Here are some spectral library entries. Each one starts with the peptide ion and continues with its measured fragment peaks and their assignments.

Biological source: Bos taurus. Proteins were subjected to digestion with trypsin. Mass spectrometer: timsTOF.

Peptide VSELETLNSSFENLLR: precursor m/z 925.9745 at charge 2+
[1848.953, 100]
[1079.542, 57] <y9>
[1192.615, 41] <y10>
[965.498, 32] <y8>
[754.389, 32] <b7-18>
[878.468, 30] <y7>
[895.397, 27]
[525.275, 20]
[659.325, 20] <b6>
[714.858, 19]
[718.086, 18]
[654.319, 18]
[515.324, 18] <y4>
[641.304, 17] <b6-18>
[691.811, 16]
[630.633, 16]
[1293.675, 16] <y11>
[780.647, 15]
[643.368, 14]
[841.365, 14]
[753.655, 14]
[917.965, 14]
[458.229, 13]
[708.407, 13]
[907.958, 12]
[744.813, 12]
[689.731, 12]
[1080.529, 12]
[544.246, 12]
[579.731, 11]
[441.822, 11]
[619.651, 11]
[823.928, 11] <y14-18^2>
[455.212, 11]
[883.887, 11]
[780.937, 11]
[522.902, 10]
[809.468, 10]
[640.575, 10]
[446.187, 10]
[747.348, 10]
[367.786, 10]
[772.403, 10] <b7>
[317.156, 10]
[411.224, 10] <b4-18>
[823.423, 10]
[288.208, 9]
[790.405, 9]
[943.423, 9]
[828.234, 9]
[911.416, 9]
[396.246, 9]
[459.204, 9] <int. SELE>
[699.262, 9]
[783.884, 9]
[1568.670, 9]
[587.687, 9]
[771.421, 9]
[633.610, 9]
[591.286, 8]
[747.644, 8]
[769.494, 8]
[1450.662, 8] <b13>
[488.303, 8]
ID confidence: 99%

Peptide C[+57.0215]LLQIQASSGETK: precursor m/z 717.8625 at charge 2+
[921.465, 100]
[920.461, 53] <y9>
[807.383, 53] <y8>
[1048.520, 44] <y10>
[515.262, 34] <b4>
[756.395, 28] <b6>
[679.320, 25] <y7>
[387.203, 23] <b3>
[521.252, 23] <y5>
[1162.606, 22] <y11+i>
[225.123, 20]
[635.648, 19]
[700.845, 18]
[709.335, 18]
[248.157, 17] <y2>
[661.821, 17]
[1161.607, 17] <y11>
[645.158, 16]
[620.754, 16]
[898.444, 16]
[575.312, 16]
[530.229, 15]
[246.130, 15]
[609.766, 15]
[552.129, 14]
[589.649, 14]
[288.126, 14]
[229.117, 14]
[455.259, 14]
[274.114, 14]
[404.229, 13]
[812.384, 13]
[686.205, 12]
[817.360, 12]
[496.180, 11]
[459.719, 11]
[994.507, 11]
[258.105, 11]
[527.715, 11]
[537.169, 11]
[292.200, 11]
[542.642, 10]
[521.313, 10]
[378.204, 10]
[643.264, 10]
[500.229, 10]
[628.344, 10] <b5>
[373.130, 10]
[1185.579, 10]
[459.289, 9]
[343.124, 9]
[695.811, 9]
[852.424, 9]
[575.255, 9]
[591.664, 9]
[524.656, 9]
[248.122, 8]
[491.727, 8]
[785.376, 8]
[466.282, 8]
[1031.492, 8] <y10-17>
[1089.573, 8]
[434.221, 8] <y4>
[584.326, 8]
ID confidence: 99%

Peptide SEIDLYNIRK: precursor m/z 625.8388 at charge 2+
[921.512, 100] <y7>
[693.401, 80] <y5>
[1250.664, 80] <prec>
[806.487, 67] <y6>
[1034.588, 45] <y8>
[517.801, 42] <y8^2>
[793.414, 19]
[445.190, 18] <b4>
[461.263, 17] <y7^2>
[1035.604, 13]
[1039.318, 12]
[302.166, 12] <a3>
[904.487, 11] <y7-17>
[507.698, 11]
[399.190, 10]
[404.246, 9]
[229.116, 8] <int. ID>
[530.334, 8] <y4>
[547.294, 8] <int. YNIR>
[587.809, 7]
[312.153, 7] <b3-18>
[461.634, 7]
[678.391, 7]
[530.641, 6]
[492.207, 6]
[395.234, 6] <y6-17^2>
[582.320, 6] <y9^2>
[466.726, 6]
[411.180, 6]
[833.441, 6]
[540.274, 5] <b5-18>
[495.760, 5]
[519.171, 5]
[602.281, 5]
[509.289, 5] <y8-17^2>
[565.306, 5]
[531.712, 5]
[303.214, 5] <y2>
[417.294, 5]
[531.698, 5]
[608.339, 5]
[534.254, 5]
[609.304, 5]
[926.483, 5]
[433.694, 5]
[477.265, 4]
[483.653, 4]
[646.275, 4]
[503.673, 4]
[585.306, 4]
[627.817, 4]
[439.722, 4]
[459.258, 4]
[599.321, 4]
[320.795, 4]
[490.651, 4]
[520.650, 4]
[513.259, 4]
[795.438, 4]
[1122.585, 4]
[487.692, 4]
[704.291, 4]
[504.668, 4]
[513.707, 4]
ID confidence: 99%